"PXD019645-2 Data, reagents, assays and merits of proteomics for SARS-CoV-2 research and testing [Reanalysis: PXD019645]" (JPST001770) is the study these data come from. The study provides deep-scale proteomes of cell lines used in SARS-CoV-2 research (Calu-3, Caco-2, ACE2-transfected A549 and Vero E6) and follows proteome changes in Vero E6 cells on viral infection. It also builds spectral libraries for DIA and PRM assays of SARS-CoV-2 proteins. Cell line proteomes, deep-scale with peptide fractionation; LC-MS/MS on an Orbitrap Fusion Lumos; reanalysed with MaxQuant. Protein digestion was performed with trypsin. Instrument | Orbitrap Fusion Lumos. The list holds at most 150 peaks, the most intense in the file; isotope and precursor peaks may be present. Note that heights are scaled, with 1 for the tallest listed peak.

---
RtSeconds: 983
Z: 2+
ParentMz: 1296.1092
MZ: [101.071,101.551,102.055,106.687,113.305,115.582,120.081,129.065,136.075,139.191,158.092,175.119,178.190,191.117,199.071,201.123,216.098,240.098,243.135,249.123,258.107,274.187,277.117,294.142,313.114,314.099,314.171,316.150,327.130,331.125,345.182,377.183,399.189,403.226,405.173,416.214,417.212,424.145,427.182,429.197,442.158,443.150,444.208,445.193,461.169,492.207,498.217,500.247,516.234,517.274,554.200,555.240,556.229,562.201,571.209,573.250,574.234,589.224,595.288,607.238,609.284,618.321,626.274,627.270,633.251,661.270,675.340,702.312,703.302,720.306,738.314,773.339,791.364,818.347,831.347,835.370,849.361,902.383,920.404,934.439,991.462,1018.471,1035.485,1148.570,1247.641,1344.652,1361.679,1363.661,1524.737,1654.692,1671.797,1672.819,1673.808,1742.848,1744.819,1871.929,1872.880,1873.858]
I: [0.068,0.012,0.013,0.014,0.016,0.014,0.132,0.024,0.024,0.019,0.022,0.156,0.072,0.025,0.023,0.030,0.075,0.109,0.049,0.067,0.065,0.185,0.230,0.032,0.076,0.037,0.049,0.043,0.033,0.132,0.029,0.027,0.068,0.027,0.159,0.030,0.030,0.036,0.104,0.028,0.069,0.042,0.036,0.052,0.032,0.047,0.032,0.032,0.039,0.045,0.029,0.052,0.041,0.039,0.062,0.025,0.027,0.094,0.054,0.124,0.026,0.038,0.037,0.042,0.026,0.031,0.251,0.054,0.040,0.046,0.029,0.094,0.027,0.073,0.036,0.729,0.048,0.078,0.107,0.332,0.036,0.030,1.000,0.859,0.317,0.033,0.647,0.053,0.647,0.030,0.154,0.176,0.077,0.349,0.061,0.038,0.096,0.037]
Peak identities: 1035.485 = y9, 1148.570 = y10, 835.370 = y7, 1524.737 = y13, 1361.679 = y12, 1742.848 = y15, 934.439 = y8, 1247.641 = y11, 675.340 = y6, 277.117 = b2, 274.187 = y2, 405.173 = b3, 175.119 = y1, 1671.797 = y14, 331.125 = internal QSD, 120.081 = imm. F, 607.238 = b5, 240.098 = internal EQ-H2O, 920.404 = b8, 589.224 = b5-H2O, 902.383 = b8-H2O, 313.114 = internal QSD-H2O, 216.098 = internal QS, 818.347 = y7-NH3, 101.071 = imm. Q, 249.123 = a2, 258.107 = internal EQ, 702.312 = b6-H2O, 445.193 = internal SDLE, 243.135 = internal LE, 314.171 = internal LEA, 849.361 = b7, 492.207 = b4, 517.274 = y4, 316.150 = internal SDL, 618.321 = y5, 444.208 = internal QSDL, 831.347 = b7-H2O, 1344.652 = y12-NH3, 500.247 = y4-NH3, 1018.471 = y9-NH3, 201.123 = internal TV, 429.197 = internal DLEA, 403.226 = y3, 377.183 = a3, 136.075 = imm. Y, 158.092 = y1-NH3, 102.055 = imm. E
Best match: FEQSDLEAFYNVITVC(+57.02)GTNEVR
Posterior probability: 99%
Formula: C113H171N29O39S
Precursor error: +1.1 ppm
Explained intensity: 79%
Cleavages seen: 19 of 21
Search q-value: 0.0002
Order taken from the database: F1-E2, L6-E7